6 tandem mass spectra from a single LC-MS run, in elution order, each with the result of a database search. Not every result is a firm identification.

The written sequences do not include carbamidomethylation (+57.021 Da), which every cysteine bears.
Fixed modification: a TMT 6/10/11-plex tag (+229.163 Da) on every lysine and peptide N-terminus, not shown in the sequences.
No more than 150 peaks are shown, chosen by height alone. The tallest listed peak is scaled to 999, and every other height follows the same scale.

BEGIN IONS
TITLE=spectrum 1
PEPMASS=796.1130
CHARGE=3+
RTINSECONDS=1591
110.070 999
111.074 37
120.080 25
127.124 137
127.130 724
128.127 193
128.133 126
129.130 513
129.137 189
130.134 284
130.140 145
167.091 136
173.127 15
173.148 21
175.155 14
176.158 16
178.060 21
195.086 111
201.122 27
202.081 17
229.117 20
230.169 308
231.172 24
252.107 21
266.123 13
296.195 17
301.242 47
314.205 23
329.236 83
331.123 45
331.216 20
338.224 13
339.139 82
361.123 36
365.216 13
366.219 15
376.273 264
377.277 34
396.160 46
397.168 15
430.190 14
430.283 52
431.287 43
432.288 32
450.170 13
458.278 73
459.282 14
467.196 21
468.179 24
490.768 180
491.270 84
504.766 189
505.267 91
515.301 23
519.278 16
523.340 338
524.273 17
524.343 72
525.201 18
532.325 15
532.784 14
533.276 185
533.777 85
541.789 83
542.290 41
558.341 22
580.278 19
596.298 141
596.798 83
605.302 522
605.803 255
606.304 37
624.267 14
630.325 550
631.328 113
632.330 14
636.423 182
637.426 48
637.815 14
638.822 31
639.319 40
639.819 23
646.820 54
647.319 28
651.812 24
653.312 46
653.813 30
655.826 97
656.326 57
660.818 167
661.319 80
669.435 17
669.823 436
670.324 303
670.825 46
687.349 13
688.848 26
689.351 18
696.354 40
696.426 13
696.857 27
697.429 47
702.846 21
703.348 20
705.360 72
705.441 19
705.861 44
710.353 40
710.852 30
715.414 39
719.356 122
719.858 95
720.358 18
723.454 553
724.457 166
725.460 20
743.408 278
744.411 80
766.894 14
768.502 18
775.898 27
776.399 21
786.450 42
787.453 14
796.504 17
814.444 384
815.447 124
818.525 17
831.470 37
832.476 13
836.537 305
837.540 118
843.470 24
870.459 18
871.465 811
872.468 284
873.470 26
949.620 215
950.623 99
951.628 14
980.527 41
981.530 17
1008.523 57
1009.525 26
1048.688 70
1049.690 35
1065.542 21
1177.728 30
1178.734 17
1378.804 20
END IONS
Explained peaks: none
Proposed sequence: not identified

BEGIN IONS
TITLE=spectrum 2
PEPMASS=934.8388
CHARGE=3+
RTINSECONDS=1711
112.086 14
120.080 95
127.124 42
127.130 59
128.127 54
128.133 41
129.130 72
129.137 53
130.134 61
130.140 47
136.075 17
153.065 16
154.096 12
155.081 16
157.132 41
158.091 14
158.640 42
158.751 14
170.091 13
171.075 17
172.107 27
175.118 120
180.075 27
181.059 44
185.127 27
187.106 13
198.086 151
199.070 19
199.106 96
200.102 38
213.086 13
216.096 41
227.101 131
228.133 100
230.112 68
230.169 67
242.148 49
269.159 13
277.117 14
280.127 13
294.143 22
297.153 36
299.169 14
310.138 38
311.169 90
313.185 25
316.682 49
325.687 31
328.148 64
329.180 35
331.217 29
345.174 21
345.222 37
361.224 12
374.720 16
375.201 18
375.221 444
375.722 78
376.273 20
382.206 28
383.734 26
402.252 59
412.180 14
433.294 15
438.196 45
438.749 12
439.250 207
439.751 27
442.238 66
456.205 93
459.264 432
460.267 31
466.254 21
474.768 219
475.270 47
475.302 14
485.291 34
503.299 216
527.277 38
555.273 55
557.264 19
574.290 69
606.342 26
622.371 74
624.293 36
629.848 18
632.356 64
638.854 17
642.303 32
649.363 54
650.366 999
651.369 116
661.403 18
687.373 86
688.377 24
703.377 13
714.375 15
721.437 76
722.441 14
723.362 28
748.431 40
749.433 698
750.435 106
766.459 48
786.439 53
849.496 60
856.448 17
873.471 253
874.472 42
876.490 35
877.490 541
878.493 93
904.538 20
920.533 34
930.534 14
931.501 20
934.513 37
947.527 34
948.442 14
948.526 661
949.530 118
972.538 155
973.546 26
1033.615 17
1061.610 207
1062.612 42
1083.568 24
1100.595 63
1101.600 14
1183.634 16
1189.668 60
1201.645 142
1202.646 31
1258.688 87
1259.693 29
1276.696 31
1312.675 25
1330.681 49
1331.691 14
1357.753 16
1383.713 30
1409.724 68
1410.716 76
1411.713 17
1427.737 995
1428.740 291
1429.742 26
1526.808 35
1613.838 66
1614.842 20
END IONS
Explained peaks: 112.086 [Imm-R-NH3], 120.080 [Imm-F], 127.124 [reporter], 127.130 [reporter], 128.127 [reporter], 128.133 [reporter], 129.130 [reporter], 129.137 [reporter], 130.134 [reporter], 130.140 [reporter], 157.132 [internal AL-CO], 158.091 [y1-NH3+], 172.107 [internal QA-CO], 175.118 [y1+], 185.127 [internal AL], 187.106 [internal SV], 198.086 [internal QS-H2O], 199.106 [internal PE-CO], 200.102 [internal QA], 216.096 [internal QS], 227.101 [internal PE], 228.133 [internal VQ], 230.112 [internal TQ], 230.169 [tag ion], 242.148 [internal LQ], 299.169 [internal VQA], 310.138 [internal PET-H2O], 311.169 [internal LQS-H2O], 313.185 [internal QAL], 328.148 [internal PET], 329.180 [internal LQS], 331.217 [b1+], 345.222 [y3+], 375.201 [internal FVQ], 402.252 [b2+], 442.238 [y4-NH3+], 456.205 [internal PETQ], 459.264 [y4+], 460.267 [y4+ iso1], 475.302 [a3+], 485.291 [b3-H2O+], 503.299 [b3+], 555.273 [internal PETQV], 557.264 [y5-NH3+], 574.290 [y5+], 622.371 [a4+], 632.356 [b4-H2O+], 642.303 [internal PETQVS], 650.366 [b4+], 651.369 [b4+ iso1], 687.373 [y6+], 688.377 [y6+ iso1], 714.375 [y13++], 721.437 [a5+], 722.441 [a5+ iso1], 749.433 [b5+], 750.435 [b5+ iso1], 786.439 [y7+], 849.496 [a6+], 856.448 [y8-NH3+], 873.471 [y8+], 874.472 [y8+ iso1], 877.490 [b6+], 878.493 [b6+ iso1], 920.533 [a7+], 931.501 [b7-NH3+], 948.526 [b7+], 949.530 [b7+ iso1], 972.538 [y9+], 973.546 [y9+ iso1], 1033.615 [a8+], 1061.610 [b8+], 1062.612 [b8+ iso1], 1083.568 [y10-NH3+], 1100.595 [y10+], 1101.600 [y10+ iso1], 1183.634 [y11-H2O+], 1189.668 [b9+], 1201.645 [y11+], 1202.646 [y11+ iso1], 1258.688 [b10-H2O+], 1259.693 [b10-H2O+ iso1], 1276.696 [b10+], 1312.675 [y12-H2O+], 1330.681 [y12+], 1331.691 [y12+ iso1], 1357.753 [b11-H2O+], 1409.724 [y13-H2O+], 1410.716 [y13-NH3+], 1411.713 [y13-NH3+ iso1], 1427.737 [y13+], 1428.740 [y13+ iso1], 1429.742 [y13+ iso2], 1526.808 [y14+], 1613.838 [y15+], 1614.842 [y15+ iso1]
Proposed sequence: TATFVQALQSVPETQVSVLDNGLR, probability 99%

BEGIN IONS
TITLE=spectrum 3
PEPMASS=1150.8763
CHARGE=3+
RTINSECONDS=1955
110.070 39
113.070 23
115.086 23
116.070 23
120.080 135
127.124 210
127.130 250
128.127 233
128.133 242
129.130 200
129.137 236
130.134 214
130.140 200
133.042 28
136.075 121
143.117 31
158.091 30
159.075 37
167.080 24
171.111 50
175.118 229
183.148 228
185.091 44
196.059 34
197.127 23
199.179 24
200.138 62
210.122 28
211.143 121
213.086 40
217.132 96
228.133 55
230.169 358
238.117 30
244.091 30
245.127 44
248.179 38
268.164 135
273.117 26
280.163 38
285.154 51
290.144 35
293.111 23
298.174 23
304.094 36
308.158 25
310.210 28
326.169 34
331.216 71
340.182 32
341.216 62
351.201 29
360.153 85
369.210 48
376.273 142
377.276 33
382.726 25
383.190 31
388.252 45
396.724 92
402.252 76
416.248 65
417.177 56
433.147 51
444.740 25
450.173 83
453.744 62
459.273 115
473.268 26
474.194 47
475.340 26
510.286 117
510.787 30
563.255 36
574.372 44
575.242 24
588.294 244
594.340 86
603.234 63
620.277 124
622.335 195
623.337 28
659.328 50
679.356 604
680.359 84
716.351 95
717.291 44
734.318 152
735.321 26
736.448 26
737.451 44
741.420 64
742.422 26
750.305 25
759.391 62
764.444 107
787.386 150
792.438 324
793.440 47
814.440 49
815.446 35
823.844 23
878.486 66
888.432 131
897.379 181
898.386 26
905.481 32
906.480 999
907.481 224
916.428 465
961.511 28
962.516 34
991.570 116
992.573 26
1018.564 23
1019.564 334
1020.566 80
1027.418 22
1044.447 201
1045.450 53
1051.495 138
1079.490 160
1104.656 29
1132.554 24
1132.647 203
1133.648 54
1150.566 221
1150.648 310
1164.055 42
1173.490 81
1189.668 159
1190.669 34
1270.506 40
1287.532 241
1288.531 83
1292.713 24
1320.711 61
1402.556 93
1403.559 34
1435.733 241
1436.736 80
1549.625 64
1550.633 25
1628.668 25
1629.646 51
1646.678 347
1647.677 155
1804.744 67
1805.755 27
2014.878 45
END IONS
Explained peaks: 120.080 [Imm-F], 127.124 [reporter], 127.130 [reporter], 128.127 [reporter], 128.133 [reporter], 129.130 [reporter], 129.137 [reporter], 130.134 [reporter], 130.140 [reporter], 133.042 [Imm-C(cam)], 136.075 [Imm-Y], 143.117 [internal GI-CO], 158.091 [y1-NH3+], 159.075 [internal GT], 171.111 [internal GI], 175.118 [y1+], 183.148 [internal PL-CO], 185.091 [internal DP-CO], 200.138 [internal IN-CO], 211.143 [internal PL], 213.086 [internal DP], 217.132 [internal PF-CO], 228.133 [internal IN], 230.169 [tag ion], 244.091 [internal NE], 245.127 [internal PF], 268.164 [internal PLG], 273.117 [y2-NH3+], 285.154 [internal GIN], 290.144 [y2+], 304.094 [internal GMD], 326.169 [internal DPL], 331.216 [b1+], 341.216 [internal INI], 360.153 [internal PFD], 369.210 [internal PLGT], 383.190 [internal DPLG], 402.252 [b2+], 417.177 [internal LGMD], 433.147 [y3-NH3+], 450.173 [y3+], 459.273 [b3+], 474.194 [internal PFDN], 563.255 [y4+], 594.340 [a4+], 603.234 [internal PFDNE], 620.277 [y5+], 622.335 [b4+], 623.337 [b4+ iso1], 679.356 [b5+], 680.359 [b5+ iso1], 717.291 [y6-NH3+], 734.318 [y6+], 735.321 [y6+ iso1], 750.305 [internal PFDNEF], 764.444 [a6+], 792.438 [b6+], 793.440 [b6+ iso1], 823.844 [y13++], 878.486 [a7+], 897.379 [y7+], 898.386 [y7+ iso1], 906.480 [b7+], 907.481 [b7+ iso1], 991.570 [a8+], 992.573 [a8+ iso1], 1019.564 [b8+], 1020.566 [b8+ iso1], 1027.418 [y8-NH3+], 1044.447 [y8+], 1045.450 [y8+ iso1], 1104.656 [a9+], 1132.647 [b9+], 1133.648 [b9+ iso1], 1173.490 [y9+], 1189.668 [b10+], 1190.669 [b10+ iso1], 1270.506 [y10-NH3+], 1287.532 [y10+], 1288.531 [y10+ iso1], 1292.713 [a11+], 1320.711 [b11+], 1402.556 [y11+], 1403.559 [y11+ iso1], 1435.733 [b12+], 1436.736 [b12+ iso1], 1549.625 [y12+], 1550.633 [y12+ iso1], 1628.668 [y13-H2O+], 1629.646 [y13-NH3+], 1646.678 [y13+], 1647.677 [y13+ iso1], 1804.744 [y15+], 1805.755 [y15+ iso1], 2014.878 [y17+]
Proposed sequence: TAGYGINILGMDPLGTPFDNEFYNGLCDR isolated at M+1, probability 99%

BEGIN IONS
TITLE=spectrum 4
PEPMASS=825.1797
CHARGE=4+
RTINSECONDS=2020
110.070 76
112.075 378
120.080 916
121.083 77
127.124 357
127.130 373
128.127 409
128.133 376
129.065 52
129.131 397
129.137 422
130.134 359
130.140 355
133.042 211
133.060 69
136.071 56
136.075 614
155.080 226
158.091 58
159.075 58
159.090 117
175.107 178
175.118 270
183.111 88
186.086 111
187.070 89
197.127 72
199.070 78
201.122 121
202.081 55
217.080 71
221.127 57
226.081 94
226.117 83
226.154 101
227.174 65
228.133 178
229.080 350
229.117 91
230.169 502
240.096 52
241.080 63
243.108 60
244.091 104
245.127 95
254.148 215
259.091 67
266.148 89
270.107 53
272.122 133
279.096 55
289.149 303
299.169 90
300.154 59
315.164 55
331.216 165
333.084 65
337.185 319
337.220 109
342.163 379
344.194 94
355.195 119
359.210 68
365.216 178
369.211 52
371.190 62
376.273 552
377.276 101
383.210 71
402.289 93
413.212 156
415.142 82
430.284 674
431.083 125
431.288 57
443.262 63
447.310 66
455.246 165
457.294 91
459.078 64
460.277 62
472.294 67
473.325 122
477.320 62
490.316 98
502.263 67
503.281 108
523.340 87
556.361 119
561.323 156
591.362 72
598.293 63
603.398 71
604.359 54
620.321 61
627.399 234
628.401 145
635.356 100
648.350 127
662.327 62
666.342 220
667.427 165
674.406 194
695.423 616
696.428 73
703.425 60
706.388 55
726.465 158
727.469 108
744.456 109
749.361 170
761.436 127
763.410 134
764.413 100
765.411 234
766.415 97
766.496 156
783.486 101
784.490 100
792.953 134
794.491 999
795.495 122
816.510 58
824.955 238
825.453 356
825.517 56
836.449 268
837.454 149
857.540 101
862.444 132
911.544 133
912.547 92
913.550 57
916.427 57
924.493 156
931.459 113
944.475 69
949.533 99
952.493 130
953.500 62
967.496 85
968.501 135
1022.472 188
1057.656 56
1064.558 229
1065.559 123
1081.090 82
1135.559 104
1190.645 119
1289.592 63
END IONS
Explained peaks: 127.124 [reporter], 127.130 [reporter], 128.127 [reporter], 128.133 [reporter], 129.131 [reporter], 129.137 [reporter], 130.134 [reporter], 130.140 [reporter], 136.075 [Imm-Y], 158.091 [y1-NH3+], 175.118 [y1+], 230.169 [tag ion], 460.277 [b2+], 561.323 [b3+], 674.406 [b4+], 744.456 [y6+], 857.540 [y7+], 924.493 [a6+], 952.493 [b6+], 953.500 [b6+ iso1], 1057.656 [y9+]
Proposed sequence: MVTLYDNEEVGSESAQGAQSLLTELILR isolated at M+2, probability 60%

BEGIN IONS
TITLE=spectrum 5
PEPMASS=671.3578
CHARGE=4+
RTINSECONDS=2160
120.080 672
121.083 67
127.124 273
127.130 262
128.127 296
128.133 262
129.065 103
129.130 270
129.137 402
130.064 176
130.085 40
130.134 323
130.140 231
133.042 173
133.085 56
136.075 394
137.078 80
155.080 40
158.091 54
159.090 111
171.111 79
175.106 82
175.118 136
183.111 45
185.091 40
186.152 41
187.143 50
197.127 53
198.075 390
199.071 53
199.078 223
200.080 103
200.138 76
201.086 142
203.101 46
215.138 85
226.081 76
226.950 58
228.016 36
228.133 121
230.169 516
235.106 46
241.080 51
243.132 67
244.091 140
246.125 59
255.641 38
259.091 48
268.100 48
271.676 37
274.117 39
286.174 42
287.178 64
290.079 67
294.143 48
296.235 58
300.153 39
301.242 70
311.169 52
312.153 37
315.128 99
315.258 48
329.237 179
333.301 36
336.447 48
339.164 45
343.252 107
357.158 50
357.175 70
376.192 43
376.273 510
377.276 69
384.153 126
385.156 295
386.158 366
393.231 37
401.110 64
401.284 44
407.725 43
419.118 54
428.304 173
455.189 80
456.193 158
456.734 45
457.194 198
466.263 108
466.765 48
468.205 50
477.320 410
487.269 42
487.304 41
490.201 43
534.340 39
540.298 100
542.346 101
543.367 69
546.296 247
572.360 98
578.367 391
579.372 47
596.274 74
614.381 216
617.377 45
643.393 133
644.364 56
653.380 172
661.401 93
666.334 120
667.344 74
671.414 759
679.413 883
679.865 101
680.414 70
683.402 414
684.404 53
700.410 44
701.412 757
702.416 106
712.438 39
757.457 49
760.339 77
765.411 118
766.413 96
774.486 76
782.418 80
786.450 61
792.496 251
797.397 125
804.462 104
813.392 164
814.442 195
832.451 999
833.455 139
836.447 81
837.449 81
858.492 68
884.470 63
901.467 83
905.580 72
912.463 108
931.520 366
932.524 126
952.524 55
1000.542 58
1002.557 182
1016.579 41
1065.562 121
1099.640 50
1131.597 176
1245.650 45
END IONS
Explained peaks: 127.124 [reporter], 127.130 [reporter], 128.127 [reporter], 128.133 [reporter], 129.130 [reporter], 129.137 [reporter], 130.134 [reporter], 130.140 [reporter], 133.042 [Imm-C(cam)], 159.090 [Imm-W], 171.111 [internal VA], 175.106 [internal TT-CO], 185.091 [internal TT-H2O], 187.143 [internal IT-CO], 197.127 [internal IT-H2O], 200.138 [internal NL-CO], 201.086 [internal AE], 203.101 [internal TT], 215.138 [internal IT], 226.081 [internal EN-H2O], 228.133 [internal NL], 230.169 [tag ion], 241.080 [internal EE-H2O], 243.132 [internal LE], 244.091 [internal EN], 259.091 [internal EE], 274.117 [internal WS], 290.079 [internal EC], 300.153 [internal VAE], 301.242 [a1+], 315.128 [internal AEN], 329.237 [b1+], 339.164 [internal ENL-H2O], 357.175 [internal ENL], 376.273 [y1+], 377.276 [y1+ iso1], 401.110 [internal EEC-H2O], 419.118 [internal EEC], 428.304 [b2+], 477.320 [y2+], 578.367 [y3+], 579.372 [y3+ iso1], 614.381 [b3+], 661.401 [y4-H2O+], 679.413 [y4+], 680.414 [y4+ iso1], 683.402 [b4-H2O+], 684.404 [b4-H2O+ iso1], 701.412 [b4+], 702.416 [b4+ iso1], 774.486 [y5-H2O+], 792.496 [y5+], 804.462 [a5+], 814.442 [b5-H2O+], 832.451 [b5+], 833.455 [b5+ iso1], 905.580 [y6+], 931.520 [b6+], 932.524 [b6+ iso1], 1002.557 [b7+], 1131.597 [b8+], 1245.650 [b9+]
Proposed sequence: VVWSMVAENLEECIITTTK isolated at M+1, probability 99%

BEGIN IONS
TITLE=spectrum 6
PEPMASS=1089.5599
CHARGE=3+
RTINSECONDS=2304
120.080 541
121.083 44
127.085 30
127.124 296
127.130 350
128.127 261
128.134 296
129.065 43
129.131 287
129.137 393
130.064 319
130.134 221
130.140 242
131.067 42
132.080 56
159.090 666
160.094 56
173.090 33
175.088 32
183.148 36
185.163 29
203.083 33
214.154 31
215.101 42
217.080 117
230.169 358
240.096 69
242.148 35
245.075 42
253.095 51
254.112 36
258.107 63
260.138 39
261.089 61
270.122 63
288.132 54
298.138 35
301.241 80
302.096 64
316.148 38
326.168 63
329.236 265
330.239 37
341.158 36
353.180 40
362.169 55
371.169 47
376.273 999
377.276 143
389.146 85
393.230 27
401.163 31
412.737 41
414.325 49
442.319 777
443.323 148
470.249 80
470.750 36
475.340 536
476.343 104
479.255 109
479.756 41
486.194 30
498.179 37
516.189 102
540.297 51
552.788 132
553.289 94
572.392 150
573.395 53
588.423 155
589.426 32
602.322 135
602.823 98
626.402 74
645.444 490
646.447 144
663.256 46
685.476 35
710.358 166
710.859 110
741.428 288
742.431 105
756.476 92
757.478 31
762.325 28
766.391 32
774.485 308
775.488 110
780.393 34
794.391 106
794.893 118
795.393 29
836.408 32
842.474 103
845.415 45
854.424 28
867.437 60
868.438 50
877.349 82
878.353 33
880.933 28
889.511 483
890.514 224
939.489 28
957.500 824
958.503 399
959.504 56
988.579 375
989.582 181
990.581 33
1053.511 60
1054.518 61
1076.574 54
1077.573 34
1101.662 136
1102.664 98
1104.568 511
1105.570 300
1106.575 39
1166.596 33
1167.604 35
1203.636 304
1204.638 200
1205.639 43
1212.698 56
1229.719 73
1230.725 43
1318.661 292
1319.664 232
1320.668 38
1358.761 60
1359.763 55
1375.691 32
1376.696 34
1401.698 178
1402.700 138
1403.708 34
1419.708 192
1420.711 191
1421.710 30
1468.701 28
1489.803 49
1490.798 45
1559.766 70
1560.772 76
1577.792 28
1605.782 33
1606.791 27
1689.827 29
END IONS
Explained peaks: 120.080 [Imm-F], 121.083 [Imm-F iso1], 127.124 [reporter], 127.130 [reporter], 128.127 [reporter], 128.134 [reporter], 129.131 [reporter], 129.137 [reporter], 130.134 [reporter], 130.140 [reporter], 159.090 [Imm-W], 160.094 [Imm-W iso1], 230.169 [tag ion], 298.138 [internal DLS-H2O], 302.096 [internal DGE], 316.148 [internal DLS], 326.168 [internal PLD], 376.273 [y1+], 377.276 [y1+ iso1], 393.230 [b1+], 475.340 [y2+], 476.343 [y2+ iso1], 540.297 [b2+], 572.392 [y3+], 573.395 [y3+ iso1], 685.476 [y4+], 766.391 [b4+], 867.437 [b5+], 868.438 [b5+ iso1], 957.500 [y16++], 1053.511 [b6+], 1054.518 [b6+ iso1], 1166.596 [b7+], 1167.604 [b7+ iso1]
Proposed sequence: YFPETWIWDMVPLDLSGDGELPVK isolated at M+1, probability 99%

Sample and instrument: They suggest casein labelled with tandem mass tags (TMT) and measured in four runs, possibly as a method or standard test. Digested with trypsin. The peptide ions were fragmented by HCD.